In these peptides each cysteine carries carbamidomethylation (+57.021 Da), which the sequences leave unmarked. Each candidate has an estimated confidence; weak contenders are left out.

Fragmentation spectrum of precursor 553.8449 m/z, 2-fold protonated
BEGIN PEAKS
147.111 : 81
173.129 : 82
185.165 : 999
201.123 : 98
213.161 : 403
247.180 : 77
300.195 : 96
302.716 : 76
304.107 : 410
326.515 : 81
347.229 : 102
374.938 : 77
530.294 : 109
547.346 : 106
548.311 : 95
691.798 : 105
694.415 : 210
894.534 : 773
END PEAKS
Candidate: IVSLFSLLSK (secure, 99%)
Calculated mass: 1105.6747 Da; Precursor error: +0.5 ppm; Share of listed intensity explained: 74%; Bond coverage: 6 of 9; Organism: Bos taurus
Matched peaks:
BEGIN PEAKS
147.111 : 81 y(1)
173.129 : 82 int SL-CO
185.165 : 999 a(2)
201.123 : 98 int SL
213.161 : 403 b(2)
247.180 : 77 unknown
300.195 : 96 b(3)
302.716 : 76 unknown
304.107 : 410 unknown
326.515 : 81 unknown
347.229 : 102 y(3)
374.938 : 77 unknown
530.294 : 109 unknown
547.346 : 106 y(5)
548.311 : 95 unknown
691.798 : 105 unknown
694.415 : 210 y(6)
894.534 : 773 y(8)
END PEAKS

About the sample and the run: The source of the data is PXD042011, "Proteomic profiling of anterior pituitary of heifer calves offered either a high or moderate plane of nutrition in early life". The sample analysed here came from Bos taurus. Conditions of this sample: material: anterior pituitary; treatment: high plane of nutrition; time: 21 weeks of age. Enzyme: trypsin. MS/MS on Q Exactive HF, fragmentation by HCD.